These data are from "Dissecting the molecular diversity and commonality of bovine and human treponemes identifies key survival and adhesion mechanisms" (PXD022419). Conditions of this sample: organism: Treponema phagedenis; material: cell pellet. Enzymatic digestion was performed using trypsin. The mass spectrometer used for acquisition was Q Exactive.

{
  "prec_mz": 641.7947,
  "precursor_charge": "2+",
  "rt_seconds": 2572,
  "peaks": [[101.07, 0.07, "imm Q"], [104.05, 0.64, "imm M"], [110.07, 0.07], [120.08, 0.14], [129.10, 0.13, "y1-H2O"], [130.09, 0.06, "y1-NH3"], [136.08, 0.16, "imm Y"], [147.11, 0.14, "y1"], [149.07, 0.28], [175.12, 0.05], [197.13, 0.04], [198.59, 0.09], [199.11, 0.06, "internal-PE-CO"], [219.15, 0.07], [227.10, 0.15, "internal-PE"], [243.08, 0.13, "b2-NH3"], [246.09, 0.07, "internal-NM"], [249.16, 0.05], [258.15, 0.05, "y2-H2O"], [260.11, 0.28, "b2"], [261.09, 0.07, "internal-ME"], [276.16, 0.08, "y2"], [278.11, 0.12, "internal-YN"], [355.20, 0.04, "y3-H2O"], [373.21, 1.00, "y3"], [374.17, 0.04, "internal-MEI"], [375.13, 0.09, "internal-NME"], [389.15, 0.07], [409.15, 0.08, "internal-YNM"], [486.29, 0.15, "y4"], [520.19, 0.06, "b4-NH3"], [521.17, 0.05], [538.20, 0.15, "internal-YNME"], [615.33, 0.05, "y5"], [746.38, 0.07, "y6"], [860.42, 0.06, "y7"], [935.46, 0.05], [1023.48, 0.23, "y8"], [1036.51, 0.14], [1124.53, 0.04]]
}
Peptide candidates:
1. MQYNMEIPEK (confidence 0.99)
PTMs: none
Molecular formula: C55H87N13O18S2
Precursor error: +1.2 ppm
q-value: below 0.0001
Observed mass: 1281.575 Da